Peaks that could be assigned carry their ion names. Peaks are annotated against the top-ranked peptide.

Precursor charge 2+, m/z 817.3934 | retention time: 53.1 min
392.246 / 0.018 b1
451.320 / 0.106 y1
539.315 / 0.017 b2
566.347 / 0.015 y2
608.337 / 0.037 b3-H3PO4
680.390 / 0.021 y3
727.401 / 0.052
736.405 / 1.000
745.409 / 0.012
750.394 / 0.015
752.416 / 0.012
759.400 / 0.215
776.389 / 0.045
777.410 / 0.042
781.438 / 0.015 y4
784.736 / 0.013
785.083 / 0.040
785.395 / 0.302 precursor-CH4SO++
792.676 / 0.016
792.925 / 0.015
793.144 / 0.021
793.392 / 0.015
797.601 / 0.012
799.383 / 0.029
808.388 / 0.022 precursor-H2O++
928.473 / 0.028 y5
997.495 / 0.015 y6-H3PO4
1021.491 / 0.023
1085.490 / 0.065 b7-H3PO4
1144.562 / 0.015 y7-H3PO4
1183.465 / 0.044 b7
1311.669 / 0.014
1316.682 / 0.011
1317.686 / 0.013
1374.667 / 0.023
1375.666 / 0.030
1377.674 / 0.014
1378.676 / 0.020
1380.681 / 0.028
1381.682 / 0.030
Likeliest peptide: [TMTpro]-SFS[Phospho]M[Oxidation]TNDK[TMTpro]
Reliability: 0.99
Modified residues: a TMTpro tag on the N-terminus, phosphorylation on S3, oxidation on M4 and a TMTpro tag on K8; Monoisotopic mass: 1632.7716 Da; Intensity explained: 29%; Bonds covered: 7 of 7; Source protein: Diacylglycerol kinase (PF3D7_1471400, Q8IKC5); Order not shown by the fragments: none

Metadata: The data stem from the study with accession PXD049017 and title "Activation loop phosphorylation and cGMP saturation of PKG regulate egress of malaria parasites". The biological material was derived from Plasmodium falciparum 3D7. Experimental condition: strain: 3D7; material: schizonts; treatment: compound 2 for 2 h then washout for 15 min; extract: phosphopeptides (SMOAC TiO2 and Fe-NTA), high pH reversed-phase fraction; tmt mix: PKG-GFP control, pkg T695A and pkg T695E lines (rapamycin treated), 3 biological x 2 technical replicates; fraction: 4. Peptides were generated by digestion with trypsin. The peptide ions were fragmented by CID; the mass spectrometer was Orbitrap Eclipse.